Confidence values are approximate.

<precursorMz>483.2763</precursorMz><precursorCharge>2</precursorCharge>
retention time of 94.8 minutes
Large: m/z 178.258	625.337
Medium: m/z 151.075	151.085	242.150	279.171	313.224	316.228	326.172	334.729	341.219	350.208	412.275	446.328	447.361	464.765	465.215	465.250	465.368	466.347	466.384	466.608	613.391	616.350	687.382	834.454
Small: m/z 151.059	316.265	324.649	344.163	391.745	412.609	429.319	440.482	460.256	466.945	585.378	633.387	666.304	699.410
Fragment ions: 279.171 = y2+ +FL | 350.208 = y3+ +A | 625.337 = y5+ +FQ | 242.150 = b3+ +GLA | 341.219 = b4+ +V | 616.350 = b6+ +FQ | 687.382 = b7+ +A | 834.454 = b8+ +F | 460.256 = y4-H2O+ | 313.224 = a4+
Interpretation: GLAVFQAFL 0.99
PTMs: none | Formula: C48H72N10O11 | Monoisotopic mass: 964.5382 Da | Matched intensity: 34% | Protein: Regulator of G-protein signaling 3 (RGS3, P49796) | Organism: Homo sapiens | Residues the ladder does not order: G1-A3, F5-Q6

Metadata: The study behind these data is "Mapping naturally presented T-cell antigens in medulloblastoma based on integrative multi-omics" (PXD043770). The sample was taken from Homo sapiens. Conditions of this sample: material: brain tumor tissue; clinical group: medulloblastoma; extract: HLA class I immunoprecipitation (W6/32). Prep note: protease digestion skipped. Instrument = Orbitrap Fusion Lumos; fragmentation = CID.